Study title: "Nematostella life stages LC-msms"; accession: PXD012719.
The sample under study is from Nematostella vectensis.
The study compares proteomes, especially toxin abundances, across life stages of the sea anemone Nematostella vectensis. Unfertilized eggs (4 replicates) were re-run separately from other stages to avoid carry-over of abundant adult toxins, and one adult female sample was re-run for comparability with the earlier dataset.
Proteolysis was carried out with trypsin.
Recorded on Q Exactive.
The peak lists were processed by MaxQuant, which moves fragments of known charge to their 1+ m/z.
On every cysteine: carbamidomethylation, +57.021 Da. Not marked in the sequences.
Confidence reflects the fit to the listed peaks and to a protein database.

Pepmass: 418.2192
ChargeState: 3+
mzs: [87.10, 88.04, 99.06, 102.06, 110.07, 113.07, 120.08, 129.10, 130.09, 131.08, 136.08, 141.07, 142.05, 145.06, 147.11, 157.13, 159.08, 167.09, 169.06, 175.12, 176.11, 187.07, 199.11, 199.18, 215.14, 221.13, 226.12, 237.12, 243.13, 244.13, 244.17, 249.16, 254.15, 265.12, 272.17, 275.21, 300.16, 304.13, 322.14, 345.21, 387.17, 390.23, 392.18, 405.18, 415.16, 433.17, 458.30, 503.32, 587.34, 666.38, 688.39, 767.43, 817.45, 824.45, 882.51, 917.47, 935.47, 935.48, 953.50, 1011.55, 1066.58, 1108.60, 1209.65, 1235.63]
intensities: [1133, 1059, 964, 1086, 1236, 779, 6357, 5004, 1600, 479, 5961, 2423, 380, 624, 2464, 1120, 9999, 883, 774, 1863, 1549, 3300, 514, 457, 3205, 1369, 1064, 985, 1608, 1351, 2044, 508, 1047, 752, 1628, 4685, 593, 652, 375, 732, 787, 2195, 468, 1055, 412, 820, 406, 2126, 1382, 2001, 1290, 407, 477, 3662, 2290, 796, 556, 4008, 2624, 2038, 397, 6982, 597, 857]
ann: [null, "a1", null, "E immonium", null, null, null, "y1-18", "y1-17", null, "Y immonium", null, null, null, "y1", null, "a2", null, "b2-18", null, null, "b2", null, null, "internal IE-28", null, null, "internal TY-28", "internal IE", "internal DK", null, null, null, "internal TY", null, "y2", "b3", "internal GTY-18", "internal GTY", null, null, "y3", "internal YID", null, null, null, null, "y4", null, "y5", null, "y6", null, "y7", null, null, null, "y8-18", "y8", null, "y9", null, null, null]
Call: DAIEGTYIDKK
Probability: 99%
Elemental formula: C55H89N13O20
Theoretical neutral mass: 1251.6347 Da
Explained intensity: 56%
Cleavages seen: 9 of 10
Protein match: Small ribosomal subunit protein uS17 (NEMVEDRAFT_v1g239074, A7RL80)
Organism: Nematostella vectensis
Neutral mass: 1251.636 Da
Order not shown by the fragments: D1-A2